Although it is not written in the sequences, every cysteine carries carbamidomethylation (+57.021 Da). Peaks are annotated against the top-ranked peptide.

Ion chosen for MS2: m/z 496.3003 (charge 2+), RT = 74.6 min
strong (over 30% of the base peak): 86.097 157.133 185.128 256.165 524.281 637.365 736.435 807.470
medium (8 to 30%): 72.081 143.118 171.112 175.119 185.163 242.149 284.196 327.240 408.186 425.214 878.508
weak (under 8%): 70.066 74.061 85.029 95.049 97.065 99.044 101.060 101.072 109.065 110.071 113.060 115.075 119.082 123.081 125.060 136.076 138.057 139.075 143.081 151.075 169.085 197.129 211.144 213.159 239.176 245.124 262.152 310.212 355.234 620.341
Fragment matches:
y1 175.12
y2 262.15
y3 425.21
y4 524.28
y5 637.37
y6 736.44
y7 807.47
y8 878.51
b2 185.13
b3 256.17
b4 355.23
y2-NH3 245.12
y3-NH3 408.19
y5-NH3 620.34
a2 157.13
a4 327.24
internal-AA 143.08
internal-AV-CO 143.12
internal-AV 171.11
internal-VL-CO 185.16
internal-VL 213.16
internal-AAV 242.15
internal-AVL 284.20
imm(V) 72.08
imm(L/I) 86.10
imm(Y) 136.08
Match: LAAVLVYSR [99%]
PTMs: none | Share of listed intensity explained: 92% | Cleavages seen: 8 of 8

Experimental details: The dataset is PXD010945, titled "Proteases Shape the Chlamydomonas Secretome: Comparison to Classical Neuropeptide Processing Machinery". Biological source: Chlamydomonas reinhardtii. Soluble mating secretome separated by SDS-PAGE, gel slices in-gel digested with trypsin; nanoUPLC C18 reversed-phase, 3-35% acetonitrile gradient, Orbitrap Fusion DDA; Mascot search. Sample details: material: soluble secretome of mating gametes; extract: SDS-PAGE gel slice, tryptic digest. The proteins were cleaved with trypsin. Acquisition was done on Orbitrap Fusion.